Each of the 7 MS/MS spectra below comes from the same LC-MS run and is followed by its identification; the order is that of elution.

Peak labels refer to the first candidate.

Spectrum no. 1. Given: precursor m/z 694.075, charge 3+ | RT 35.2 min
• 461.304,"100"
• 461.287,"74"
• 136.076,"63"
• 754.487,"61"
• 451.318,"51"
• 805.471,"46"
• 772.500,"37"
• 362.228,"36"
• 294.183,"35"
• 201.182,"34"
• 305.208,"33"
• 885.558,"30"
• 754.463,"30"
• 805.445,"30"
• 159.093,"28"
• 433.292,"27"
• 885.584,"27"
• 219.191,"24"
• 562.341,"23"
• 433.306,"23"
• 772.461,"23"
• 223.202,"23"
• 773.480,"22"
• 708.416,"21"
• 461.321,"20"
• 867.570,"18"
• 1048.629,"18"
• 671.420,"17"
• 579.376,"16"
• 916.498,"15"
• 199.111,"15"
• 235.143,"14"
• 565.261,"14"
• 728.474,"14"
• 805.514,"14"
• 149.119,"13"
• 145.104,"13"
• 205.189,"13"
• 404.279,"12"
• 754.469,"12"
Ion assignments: 451.318 = y_1 +K(itraq8), 579.376 = y_2 +Q, 708.416 = y_3 +E, 805.471 = y_4 +P, 362.228 = b_1 +(itraq8)-G, 461.304 = b_2 +V, 772.500 = b_5 +PLT, 885.584 = b_6 +I, 1048.629 = b_7 +Y, 562.341 = y_2-NH3, 916.498 = y_5-NH3, 754.469 = b_5-H2O, 867.570 = b_6-H2O, 433.306 = a_2, 136.076 = immonium Y
First choice: (itraq8)-GVPLTIYVQPEQK(itraq8) [99%]

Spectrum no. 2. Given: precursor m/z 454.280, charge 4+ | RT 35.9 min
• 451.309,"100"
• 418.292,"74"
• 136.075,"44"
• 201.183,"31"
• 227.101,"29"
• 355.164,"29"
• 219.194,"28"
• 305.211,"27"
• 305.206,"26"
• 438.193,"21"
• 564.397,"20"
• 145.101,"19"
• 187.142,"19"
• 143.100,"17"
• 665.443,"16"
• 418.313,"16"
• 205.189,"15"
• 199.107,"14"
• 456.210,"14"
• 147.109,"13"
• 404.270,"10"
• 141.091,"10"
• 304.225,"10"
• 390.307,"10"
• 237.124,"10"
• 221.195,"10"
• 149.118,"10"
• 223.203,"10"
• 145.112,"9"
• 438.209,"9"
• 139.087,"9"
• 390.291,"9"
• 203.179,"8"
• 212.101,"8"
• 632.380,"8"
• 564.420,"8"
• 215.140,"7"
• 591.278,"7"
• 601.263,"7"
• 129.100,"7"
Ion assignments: 564.397 = y_2 +LK(itraq8), 665.443 = y_3 +T, 418.292 = b_1 +(itraq8)-I, 390.307 = a_1, 355.164 = internal PEQ, 456.210 = internal PEQT, 136.075 = immonium Y, 305.211 = whole tag
First choice: (itraq8)-IPEQTYITLK(itraq8) [90%]

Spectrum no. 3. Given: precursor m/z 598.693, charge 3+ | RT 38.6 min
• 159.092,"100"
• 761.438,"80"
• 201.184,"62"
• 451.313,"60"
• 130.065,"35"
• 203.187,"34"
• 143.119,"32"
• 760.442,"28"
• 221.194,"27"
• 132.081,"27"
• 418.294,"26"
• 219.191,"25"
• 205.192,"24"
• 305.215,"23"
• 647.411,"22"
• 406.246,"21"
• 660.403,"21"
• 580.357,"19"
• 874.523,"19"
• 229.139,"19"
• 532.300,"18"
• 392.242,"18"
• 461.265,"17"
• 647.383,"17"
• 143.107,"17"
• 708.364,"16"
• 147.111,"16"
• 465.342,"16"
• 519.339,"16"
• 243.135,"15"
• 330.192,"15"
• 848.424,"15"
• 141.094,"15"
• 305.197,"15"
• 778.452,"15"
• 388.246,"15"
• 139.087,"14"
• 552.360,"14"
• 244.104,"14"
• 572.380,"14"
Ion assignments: 451.313 = y_1 +K(itraq8), 552.360 = y_2 +T, 778.452 = y_4 +PE, 418.294 = b_1 +(itraq8)-L, 760.442 = y_4-H2O, 761.438 = y_4-NH3, 305.215 = whole tag
First choice: (itraq8)-LLEAAITPETK(itraq8) [90%]

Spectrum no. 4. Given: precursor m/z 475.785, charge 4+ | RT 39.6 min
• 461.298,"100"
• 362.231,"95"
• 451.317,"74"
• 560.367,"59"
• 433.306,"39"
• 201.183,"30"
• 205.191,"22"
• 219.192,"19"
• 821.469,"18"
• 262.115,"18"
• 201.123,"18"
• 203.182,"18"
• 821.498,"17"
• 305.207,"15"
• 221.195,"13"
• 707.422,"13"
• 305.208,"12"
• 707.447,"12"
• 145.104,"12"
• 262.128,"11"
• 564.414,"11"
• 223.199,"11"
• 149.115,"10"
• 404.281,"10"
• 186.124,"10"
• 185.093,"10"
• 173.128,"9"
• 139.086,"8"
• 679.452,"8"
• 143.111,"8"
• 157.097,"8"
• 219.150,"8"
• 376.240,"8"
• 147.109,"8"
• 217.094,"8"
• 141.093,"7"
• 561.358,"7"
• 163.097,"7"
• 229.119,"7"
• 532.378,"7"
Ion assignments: 451.317 = y_1 +K(itraq8), 564.414 = y_2 +L, 362.231 = b_1 +(itraq8)-G, 461.298 = b_2 +V, 560.367 = b_3 +V, 707.447 = b_4 +F, 821.469 = b_5 +N, 433.306 = a_2, 532.378 = a_3, 173.128 = internal VT-CO, 201.123 = internal VT, 262.115 = internal FN, 305.208 = whole tag
First choice: (itraq8)-GVVFNVTTVDLK(itraq8) [99%]

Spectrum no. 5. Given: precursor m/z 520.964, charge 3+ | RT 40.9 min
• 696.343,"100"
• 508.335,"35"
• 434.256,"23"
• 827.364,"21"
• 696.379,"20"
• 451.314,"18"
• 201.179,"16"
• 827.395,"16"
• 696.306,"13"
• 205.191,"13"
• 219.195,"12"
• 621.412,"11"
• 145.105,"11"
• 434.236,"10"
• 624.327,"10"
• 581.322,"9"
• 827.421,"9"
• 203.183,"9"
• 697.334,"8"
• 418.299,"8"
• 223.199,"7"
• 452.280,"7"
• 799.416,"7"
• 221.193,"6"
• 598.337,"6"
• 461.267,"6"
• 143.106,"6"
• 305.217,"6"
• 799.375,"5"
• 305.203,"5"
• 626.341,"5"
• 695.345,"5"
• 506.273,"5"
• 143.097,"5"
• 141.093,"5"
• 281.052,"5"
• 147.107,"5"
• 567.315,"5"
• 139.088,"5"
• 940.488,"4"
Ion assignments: 451.314 = y_1 +K(itraq8), 508.335 = y_2 +G, 621.412 = y_3 +L, 434.256 = b_1 +(itraq8)-E, 581.322 = b_2 +F, 696.343 = b_3 +D, 827.395 = b_4 +M, 940.488 = b_5 +I
First choice: (itraq8)-EFDMILGK(itraq8) [99%]

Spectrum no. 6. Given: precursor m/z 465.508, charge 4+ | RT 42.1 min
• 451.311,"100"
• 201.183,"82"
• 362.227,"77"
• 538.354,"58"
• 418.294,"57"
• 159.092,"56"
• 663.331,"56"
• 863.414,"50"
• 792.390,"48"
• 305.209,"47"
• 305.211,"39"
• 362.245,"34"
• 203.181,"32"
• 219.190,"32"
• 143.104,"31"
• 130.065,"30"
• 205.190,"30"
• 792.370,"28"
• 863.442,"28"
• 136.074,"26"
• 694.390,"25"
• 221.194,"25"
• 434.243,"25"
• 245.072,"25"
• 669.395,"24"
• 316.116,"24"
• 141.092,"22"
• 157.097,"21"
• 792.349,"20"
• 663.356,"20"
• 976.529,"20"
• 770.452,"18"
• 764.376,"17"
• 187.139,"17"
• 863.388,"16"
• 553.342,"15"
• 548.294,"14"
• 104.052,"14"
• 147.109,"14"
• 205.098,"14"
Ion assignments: 451.311 = y_1 +K(itraq8), 538.354 = y_2 +S, 669.395 = y_3 +M, 770.452 = y_4 +T, 362.227 = b_1 +(itraq8)-G, 663.331 = b_3 +WD, 792.390 = b_4 +E, 863.414 = b_5 +A, 316.116 = internal DEA, 104.052 = immonium M, 159.092 = immonium W, 305.211 = whole tag
First choice: (itraq8)-GWDEALLTMSK(itraq8) [99%]

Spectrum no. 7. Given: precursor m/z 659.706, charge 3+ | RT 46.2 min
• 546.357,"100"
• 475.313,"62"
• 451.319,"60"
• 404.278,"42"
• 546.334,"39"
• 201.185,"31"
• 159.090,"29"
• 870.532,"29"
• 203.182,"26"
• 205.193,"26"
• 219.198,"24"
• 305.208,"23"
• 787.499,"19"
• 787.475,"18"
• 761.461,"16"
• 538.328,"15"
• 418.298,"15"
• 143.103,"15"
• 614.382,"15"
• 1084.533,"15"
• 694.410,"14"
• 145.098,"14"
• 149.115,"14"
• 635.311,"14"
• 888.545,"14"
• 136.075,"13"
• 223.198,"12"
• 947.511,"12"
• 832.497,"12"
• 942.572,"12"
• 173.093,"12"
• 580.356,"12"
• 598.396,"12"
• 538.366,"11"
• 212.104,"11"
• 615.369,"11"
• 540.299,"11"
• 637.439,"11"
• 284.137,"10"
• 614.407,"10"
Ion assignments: 451.319 = y_1 +K(itraq8), 614.382 = y_2 +Y, 761.461 = y_3 +F, 832.497 = y_4 +A, 947.511 = y_5 +D, 404.278 = b_1 +(itraq8)-V, 475.313 = b_2 +A, 546.357 = b_3 +A, 787.499 = b_5 +LQ, 888.545 = b_6 +T, 870.532 = b_6-H2O, 942.572 = b_7-NH3, 145.098 = internal TA-CO, 173.093 = internal TA, 136.075 = immonium Y
First choice: (itraq8)-VAALQTAADAFYK(itraq8) [99%]

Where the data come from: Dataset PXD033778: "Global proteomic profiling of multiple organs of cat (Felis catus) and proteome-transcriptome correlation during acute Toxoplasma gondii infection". Sample source (organism): Felis catus. Sample conditions: time: 7 days post-infection. The digesting enzyme was trypsin. These spectra were measured on TripleTOF 5600.